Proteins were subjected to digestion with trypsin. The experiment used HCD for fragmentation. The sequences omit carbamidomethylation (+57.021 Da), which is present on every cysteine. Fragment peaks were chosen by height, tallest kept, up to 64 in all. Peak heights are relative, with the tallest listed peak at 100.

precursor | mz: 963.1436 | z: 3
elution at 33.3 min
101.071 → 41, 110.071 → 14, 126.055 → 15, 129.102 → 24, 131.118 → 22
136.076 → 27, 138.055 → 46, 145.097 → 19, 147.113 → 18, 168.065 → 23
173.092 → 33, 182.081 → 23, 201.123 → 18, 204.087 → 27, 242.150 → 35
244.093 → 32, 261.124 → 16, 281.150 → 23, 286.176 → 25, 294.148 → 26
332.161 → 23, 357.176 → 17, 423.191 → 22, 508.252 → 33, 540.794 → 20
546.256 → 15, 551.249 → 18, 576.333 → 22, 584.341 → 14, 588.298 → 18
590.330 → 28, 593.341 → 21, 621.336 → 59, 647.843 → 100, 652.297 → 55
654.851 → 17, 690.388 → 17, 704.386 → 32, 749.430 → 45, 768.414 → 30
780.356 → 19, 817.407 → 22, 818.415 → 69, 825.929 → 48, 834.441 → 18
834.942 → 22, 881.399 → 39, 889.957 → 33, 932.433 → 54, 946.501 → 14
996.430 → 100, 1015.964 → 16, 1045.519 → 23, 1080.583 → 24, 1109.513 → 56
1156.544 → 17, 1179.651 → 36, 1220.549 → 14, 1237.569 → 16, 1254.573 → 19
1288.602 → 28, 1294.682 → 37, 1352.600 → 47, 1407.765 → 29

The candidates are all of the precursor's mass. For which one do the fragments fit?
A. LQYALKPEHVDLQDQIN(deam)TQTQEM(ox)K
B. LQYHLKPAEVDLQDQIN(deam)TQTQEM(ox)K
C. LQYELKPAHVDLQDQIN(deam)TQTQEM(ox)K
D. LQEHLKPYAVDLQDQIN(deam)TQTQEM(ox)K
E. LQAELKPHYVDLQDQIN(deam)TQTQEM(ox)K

Option D: LQEHLKPYAVDLQDQIN(deam)TQTQEM(ox)K. A count of matched b and y ions gives 24 for A, 24 for B, 24 for C, 27 for D and 24 for E.

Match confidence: 0.99
Fragment assignments: 647.843 = b11^2 | 996.430 = y8 | 621.336 = b5 | 1109.513 = y9 | 652.297 = y5 | 932.433 = y8-64 | 825.929 = b14^2 | 1352.600 = y11 | 749.430 = b6 | 101.071 = imm(Q) | 881.399 = y7 | 1294.682 = b11 | 1179.651 = b10 | 242.150 = b2 | 508.252 = b4 | 889.957 = b15^2 | 244.093 = internal-QD | 704.386 = b12^2 | 768.414 = b13^2 | 1407.765 = b12 | 1288.602 = y11-64 | 590.330 = b10^2 | 136.076 = imm(Y) | 294.148 = y2 | 129.102 = y1-18 | 1080.583 = b9 | 1045.519 = y9-64 | 332.161 = internal-PYA | 423.191 = y3 | 817.407 = b14-17^2 | 593.341 = a5 | 540.794 = b9^2 | 780.356 = y6 | 551.249 = y4 | 147.113 = y1 | 588.298 = y5-64 | 357.176 = internal-DLQ | 1237.569 = y10 | 261.124 = internal-PY | 546.256 = y9-18^2 | 110.071 = imm(H) | 1220.549 = y10-17 | 946.501 = b16^2